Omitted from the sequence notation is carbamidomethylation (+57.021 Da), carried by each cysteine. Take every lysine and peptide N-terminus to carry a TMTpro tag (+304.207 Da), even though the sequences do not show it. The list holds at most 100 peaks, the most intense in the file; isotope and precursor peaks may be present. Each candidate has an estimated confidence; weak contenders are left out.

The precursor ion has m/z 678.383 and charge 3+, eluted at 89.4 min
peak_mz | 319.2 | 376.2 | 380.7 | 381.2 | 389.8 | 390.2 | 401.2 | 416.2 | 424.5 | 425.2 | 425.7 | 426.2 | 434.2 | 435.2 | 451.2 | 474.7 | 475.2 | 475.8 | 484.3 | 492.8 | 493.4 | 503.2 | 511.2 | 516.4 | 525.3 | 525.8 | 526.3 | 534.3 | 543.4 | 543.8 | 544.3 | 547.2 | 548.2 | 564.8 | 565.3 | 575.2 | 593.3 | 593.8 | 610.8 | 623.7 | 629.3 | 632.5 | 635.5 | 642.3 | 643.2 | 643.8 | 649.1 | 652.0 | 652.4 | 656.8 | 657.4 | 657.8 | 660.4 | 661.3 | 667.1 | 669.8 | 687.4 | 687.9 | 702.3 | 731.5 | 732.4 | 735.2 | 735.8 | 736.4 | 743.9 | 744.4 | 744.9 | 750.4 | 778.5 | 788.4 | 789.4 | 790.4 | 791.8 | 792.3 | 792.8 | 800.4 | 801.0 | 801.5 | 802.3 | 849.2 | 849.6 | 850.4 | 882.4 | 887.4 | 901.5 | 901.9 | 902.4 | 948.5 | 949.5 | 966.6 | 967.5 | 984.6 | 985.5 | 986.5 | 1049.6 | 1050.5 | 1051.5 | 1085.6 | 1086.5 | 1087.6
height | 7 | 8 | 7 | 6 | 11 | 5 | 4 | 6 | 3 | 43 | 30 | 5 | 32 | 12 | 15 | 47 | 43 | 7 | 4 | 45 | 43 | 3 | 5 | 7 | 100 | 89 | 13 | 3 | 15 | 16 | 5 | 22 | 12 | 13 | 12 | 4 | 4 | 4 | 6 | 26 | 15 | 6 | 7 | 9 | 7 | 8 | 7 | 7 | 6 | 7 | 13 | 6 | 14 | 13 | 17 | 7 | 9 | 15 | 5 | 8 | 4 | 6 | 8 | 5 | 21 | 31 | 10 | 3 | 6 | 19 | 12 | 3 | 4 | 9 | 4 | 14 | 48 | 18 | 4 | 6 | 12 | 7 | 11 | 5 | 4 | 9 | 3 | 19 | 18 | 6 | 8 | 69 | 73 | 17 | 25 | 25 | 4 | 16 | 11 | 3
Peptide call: APGTFAVTPVGALLDSGR
Est. probability: 99%
Mods: only the fixed ones; Formula: C85[13C]7H150N22[15N]2O27; Matched intensity: 36%; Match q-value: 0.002; Observed mass: 2032.127 Da
Annotation:
- y3, 319.2
- y4, 434.2
- y5, 547.2
- y6, 660.4
- y7, 731.5
- y8, 788.4
- y9, 887.4
- y10, 984.6
- y10++, 492.8
- y11, 1085.6
- y11++, 543.4
- b1, 376.2
- b5, 778.5
- b7, 948.5
- b8, 1049.6
- b8++, 525.3
- b12++, 687.9
- b14++, 801.0
- b16++, 901.5
- y6-H2O, 642.3
- b9-H2O++, 564.8
- y4 isotope, 435.2
- y7 isotope, 732.4
- y8 isotope, 789.4
- y11 isotope, 1086.5

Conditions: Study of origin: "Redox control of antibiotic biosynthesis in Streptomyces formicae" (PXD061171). Taxon: Streptomyces formicae. Conditions of this sample: material: whole-cell biomass; medium: SFM agar; time: 5 days growth. For digestion, trypsin was used. How were the spectra acquired? On Orbitrap Eclipse, using CID. MS2 resolution: low (0.5 m/z tolerance).